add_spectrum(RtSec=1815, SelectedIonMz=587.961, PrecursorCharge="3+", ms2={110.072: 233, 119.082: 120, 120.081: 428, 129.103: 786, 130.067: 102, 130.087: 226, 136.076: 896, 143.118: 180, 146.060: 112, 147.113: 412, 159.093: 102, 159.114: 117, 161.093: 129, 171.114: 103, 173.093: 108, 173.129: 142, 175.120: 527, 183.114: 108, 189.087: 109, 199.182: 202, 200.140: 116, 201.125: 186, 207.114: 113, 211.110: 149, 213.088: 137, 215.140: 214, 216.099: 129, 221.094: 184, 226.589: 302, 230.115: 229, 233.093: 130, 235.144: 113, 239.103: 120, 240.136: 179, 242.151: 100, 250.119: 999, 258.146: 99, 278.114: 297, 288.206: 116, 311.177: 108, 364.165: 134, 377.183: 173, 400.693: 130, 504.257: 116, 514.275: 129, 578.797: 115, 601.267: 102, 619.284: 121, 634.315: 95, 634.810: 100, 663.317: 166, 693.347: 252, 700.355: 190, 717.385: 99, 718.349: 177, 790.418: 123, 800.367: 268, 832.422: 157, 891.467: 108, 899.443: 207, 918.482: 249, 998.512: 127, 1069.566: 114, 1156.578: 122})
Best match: NYVTQSAVVHGLEGC[Carbamidomethyl]K
Certainty: very high, 99%
Modifications: carbamidomethylation on C15 | Calculated mass: 1760.8516 Da | Bonds covered: 10 of 15 | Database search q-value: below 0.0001 | Precursor neutral mass: 1760.861 Da
Peaks accounted for: 147.11: y1; 364.17: y3; 663.32: y6; 800.37: y7; 400.69: y7²⁺; 899.44: y8; 998.51: y9; 1069.57: y10; 693.35: y13²⁺; 278.11: b2; 377.18: b3; 1156.58: b11; 578.80: b11²⁺; 129.10: y1-H2O; 130.09: y1-NH3; 634.32: y12-NH3²⁺; 250.12: a2; 240.14: internal SAV-H2O; 258.15: internal SAV; 110.07: imm H; 136.08: imm Y

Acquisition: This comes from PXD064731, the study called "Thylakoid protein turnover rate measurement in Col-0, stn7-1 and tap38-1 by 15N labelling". The sample was prepared from Arabidopsis thaliana. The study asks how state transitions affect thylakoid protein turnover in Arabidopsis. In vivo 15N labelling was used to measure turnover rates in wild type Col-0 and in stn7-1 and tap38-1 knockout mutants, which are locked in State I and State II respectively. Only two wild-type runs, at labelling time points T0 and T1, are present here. The sample: strain: Col-0; genotype: wild type; treatment: 15N metabolic labelling. Proteolysis was carried out with trypsin. Mass spectrometer Orbitrap Exploris 240, fragmentation HCD.